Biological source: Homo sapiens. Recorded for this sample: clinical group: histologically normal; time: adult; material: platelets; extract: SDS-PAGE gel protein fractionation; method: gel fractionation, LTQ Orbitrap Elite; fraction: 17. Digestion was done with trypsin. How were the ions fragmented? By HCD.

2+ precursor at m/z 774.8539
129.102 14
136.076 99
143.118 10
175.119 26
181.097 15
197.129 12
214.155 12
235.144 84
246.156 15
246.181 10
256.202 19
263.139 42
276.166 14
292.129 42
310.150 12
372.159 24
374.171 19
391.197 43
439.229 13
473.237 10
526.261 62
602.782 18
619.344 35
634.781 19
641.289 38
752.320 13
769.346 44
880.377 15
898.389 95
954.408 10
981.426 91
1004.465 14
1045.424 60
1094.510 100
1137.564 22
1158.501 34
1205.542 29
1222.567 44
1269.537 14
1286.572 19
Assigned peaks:
136.076 → Imm-Y
175.119 → y1
235.144 → a2
263.139 → b2
276.166 → y2
292.129 → internal-YQ
374.171 → b3-17
391.197 → b3
439.229 → y3
526.261 → y4
634.781 → y10-18^2
641.289 → y5
752.320 → y6-17
769.346 → y6
880.377 → y7-18
898.389 → y7
981.426 → y8-64
1045.424 → y8
1094.510 → y9-64
1158.501 → y9
1222.567 → y10-64
1269.537 → y10-17
1286.572 → y10
ID: VYQLM[Oxidation]EQDSYTR
Conf.: 99%
Calculated monoisotopic mass: 1547.6926 Da; Error: +0.4 ppm; Intensity explained: 79%; Protein: Regulator of G-protein signaling 18 (RGS18, Q9NS28); Position in protein: 180-191; Protein's organism: Homo sapiens; Measured neutral mass: 1547.693 Da